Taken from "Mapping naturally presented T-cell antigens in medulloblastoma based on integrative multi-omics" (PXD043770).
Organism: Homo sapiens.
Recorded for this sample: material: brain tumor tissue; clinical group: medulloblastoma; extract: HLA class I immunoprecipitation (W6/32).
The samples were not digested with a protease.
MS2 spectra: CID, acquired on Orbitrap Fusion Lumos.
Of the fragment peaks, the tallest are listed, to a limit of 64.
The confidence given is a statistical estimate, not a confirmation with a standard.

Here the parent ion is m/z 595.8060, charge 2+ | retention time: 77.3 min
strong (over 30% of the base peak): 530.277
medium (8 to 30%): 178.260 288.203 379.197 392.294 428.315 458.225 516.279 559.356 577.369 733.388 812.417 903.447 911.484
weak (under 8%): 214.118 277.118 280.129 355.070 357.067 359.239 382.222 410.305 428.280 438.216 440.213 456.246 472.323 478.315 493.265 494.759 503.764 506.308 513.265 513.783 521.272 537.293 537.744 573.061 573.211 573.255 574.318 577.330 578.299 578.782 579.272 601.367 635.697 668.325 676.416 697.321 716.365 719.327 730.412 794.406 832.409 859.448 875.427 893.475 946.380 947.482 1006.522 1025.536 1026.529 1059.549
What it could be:
  QESLPSGIVNF, 90%
Modifications: none; Chemical formula: C53H83N13O18; Backbone bonds with an ion: 3 of 10; From protein: Telomere-associated protein RIF1 (RIF1, Q5UIP0); Location: 1824-1834; Organism: Homo sapiens; Order taken from the database: Q1-L4, P5-I8, N10-F11
Ion assignments: 280.129 y2; 379.197 y3; 733.388 y7; 458.225 b4; 812.417 b8; 911.484 b9; 716.365 y7-NH3; 440.213 b4-H2O; 794.406 b8-H2O; 893.475 b9-H2O